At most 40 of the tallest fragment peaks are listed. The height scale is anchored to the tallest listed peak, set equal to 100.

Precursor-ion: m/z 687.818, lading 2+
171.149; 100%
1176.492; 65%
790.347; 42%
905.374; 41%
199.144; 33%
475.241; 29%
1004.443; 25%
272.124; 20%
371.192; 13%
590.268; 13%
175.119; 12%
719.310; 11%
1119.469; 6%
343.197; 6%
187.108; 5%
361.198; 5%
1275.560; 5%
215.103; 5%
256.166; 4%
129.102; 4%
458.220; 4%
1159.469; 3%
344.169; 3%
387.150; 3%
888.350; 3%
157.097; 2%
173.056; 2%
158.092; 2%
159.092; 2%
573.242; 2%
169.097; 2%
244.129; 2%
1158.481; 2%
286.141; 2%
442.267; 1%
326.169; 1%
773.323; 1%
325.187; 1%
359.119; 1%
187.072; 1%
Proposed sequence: VVGDVDAEDNWR
Confidence in the match: firm, 99%
PTMs: none
Chemical formula: C58H87N17O22
Calculated monoisotopic mass: 1373.6212 Da
Intensity explained: 98%
Taxon: Spodoptera frugiperda
Neutral mass: 1373.621 Da
Peak annotations: {"129.10": "internal-VG-CO", "157.10": "internal-VG", "158.09": "y1-NH3+", "159.09": "Imm-W", "171.15": "a2+", "173.06": "internal-GD", "175.12": "y1+", "187.07": "internal-DA", "187.11": "internal-DV-CO", "199.14": "b2+", "215.10": "internal-DV", "256.17": "b3+", "272.12": "internal-VGD", "286.14": "internal-VDA", "343.20": "a4+", "344.17": "y2-NH3+", "359.12": "internal-EDN", "361.20": "y2+", "371.19": "b4+", "387.15": "internal-GDVD", "458.22": "y3-NH3+", "475.24": "y3+", "573.24": "y4-NH3+", "590.27": "y4+", "719.31": "y5+", "773.32": "y6-NH3+", "790.35": "y6+", "888.35": "y7-NH3+", "905.37": "y7+", "1004.44": "y8+", "1119.47": "y9+", "1158.48": "y10-H2O+", "1159.47": "y10-NH3+", "1176.49": "y10+", "1275.56": "y11+"}

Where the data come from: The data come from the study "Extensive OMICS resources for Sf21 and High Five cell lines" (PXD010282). The study's record names Spodoptera frugiperda and Trichoplusia ni. Sample details: strain: Sf21; material: cells; extract: tryptic peptides, high pH reversed-phase prefractionated; method: MaxQuant Andromeda peak list, HCD FTMS. Protein digestion was performed with trypsin. The software merged each recognised isotope cluster into one peak at charge 1.